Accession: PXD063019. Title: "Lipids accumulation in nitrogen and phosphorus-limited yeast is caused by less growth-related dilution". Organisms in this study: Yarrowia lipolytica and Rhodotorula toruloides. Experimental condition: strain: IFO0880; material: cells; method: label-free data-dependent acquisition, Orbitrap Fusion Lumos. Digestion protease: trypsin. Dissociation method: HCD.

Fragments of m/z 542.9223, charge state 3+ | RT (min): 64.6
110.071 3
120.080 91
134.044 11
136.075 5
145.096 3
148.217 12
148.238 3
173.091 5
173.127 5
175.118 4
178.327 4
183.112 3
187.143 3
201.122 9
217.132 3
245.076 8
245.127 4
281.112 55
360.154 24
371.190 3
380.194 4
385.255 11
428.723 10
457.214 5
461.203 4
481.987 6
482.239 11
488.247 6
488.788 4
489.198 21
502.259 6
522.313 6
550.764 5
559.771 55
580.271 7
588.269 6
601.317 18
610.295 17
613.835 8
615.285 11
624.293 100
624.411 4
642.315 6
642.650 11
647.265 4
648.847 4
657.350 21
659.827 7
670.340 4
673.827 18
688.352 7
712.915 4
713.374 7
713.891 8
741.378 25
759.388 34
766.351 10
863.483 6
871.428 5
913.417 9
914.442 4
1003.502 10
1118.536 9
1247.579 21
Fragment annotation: 134.044 (y1 +D), 281.112 (y2 +F), 601.317 (b6), 688.352 (b7 +S), 759.388 (b8 +A), 380.194 (b8++), 428.723 (b9++ +P), 1003.502 (b10 +F), 502.259 (b10++), 1118.536 (b11 +D), 559.771 (b11++), 1247.579 (b12 +E), 624.293 (b12++), 673.827 (b13++ +V), 670.340 (b7-H2O), 741.378 (b8-H2O), 371.190 (b8-H2O++), 550.764 (b11-H2O++), 615.285 (b12-H2O++), 173.127 (IS-CO internal), 183.112 (IS-H2O internal), 201.122 (IS internal), 217.132 (PF-CO internal), 245.076 (DE internal), 245.127 (PF internal), 360.154 (PFD internal), 489.198 (PFDE internal), 588.269 (PFDEV internal), 110.071 (immonium H), 120.080 (immonium F)
Leading candidate: AAHHAISAPFDEVFD
Probability: 0.99
PTMs: none | Precursor mass error: -1.4 ppm | Intensity explained: 71% | Cleavages seen: 9 of 14 | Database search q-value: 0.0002 | Neutral mass: 1625.745 Da | Termini: one end was not made by the enzyme | Residues whose order the peaks leave open: A1-I6